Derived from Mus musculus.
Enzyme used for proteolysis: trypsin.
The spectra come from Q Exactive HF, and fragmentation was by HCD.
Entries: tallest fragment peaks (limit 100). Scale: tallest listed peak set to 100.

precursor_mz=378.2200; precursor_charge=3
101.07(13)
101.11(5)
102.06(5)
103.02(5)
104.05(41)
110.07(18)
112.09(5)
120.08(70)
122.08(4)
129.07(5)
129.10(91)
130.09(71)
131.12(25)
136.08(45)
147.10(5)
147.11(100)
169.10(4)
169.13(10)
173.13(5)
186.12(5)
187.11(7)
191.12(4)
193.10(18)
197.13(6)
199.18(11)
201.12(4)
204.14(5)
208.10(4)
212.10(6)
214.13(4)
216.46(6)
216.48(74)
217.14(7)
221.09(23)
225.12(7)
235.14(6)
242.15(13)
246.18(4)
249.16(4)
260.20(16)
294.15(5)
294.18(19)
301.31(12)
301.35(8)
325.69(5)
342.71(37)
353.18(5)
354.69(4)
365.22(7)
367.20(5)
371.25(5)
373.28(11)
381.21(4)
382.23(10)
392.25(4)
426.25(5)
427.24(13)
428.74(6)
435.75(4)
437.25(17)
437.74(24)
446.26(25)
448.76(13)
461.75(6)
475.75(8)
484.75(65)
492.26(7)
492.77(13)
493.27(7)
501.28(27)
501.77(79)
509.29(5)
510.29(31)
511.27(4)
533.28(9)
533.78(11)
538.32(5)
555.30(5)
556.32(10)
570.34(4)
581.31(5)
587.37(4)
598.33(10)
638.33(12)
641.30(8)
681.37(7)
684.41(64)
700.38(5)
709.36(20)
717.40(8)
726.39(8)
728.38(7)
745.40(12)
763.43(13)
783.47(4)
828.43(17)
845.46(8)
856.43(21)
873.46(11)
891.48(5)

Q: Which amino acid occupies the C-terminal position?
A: Lysine, i.e. K.

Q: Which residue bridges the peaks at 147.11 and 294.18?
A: Here the gap is 147.07, a match for phenylalanine (F) with its residue mass of 147.07.

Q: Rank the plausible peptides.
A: LQQLREAFK (confident, 99%)

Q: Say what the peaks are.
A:
y1: 147.11
y1-H2O: 129.10
y8-NH3^2+: 501.77
y1-NH3: 130.09
imm. F: 120.08
y8^2+: 510.29
y8-H2O^2+: 501.28
y7^2+: 446.26
y7-NH3^2+: 437.74
y2: 294.18
y7-H2O^2+: 437.25
imm. Q: 101.07
b2: 242.15
y6^2+: 382.23
b2-NH3: 225.12
y3: 365.22
imm. K: 101.11
y5^2+: 325.69
imm. E: 102.06
b3-NH3: 353.18
imm. R-NH3: 112.09

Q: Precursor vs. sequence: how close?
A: Using the theoretical m/z of 378.2206, one obtains an error of -1.6 ppm.

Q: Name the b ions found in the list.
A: b2.

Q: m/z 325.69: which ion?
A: m/z 325.69 is identified as y5^2+, representing the last 5 residues (REAFK), charge 2+.

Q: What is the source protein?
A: Aldehyde dehydrogenase family 3 member B1 (Aldh3b1, Q80VQ0), residues 8 to 16.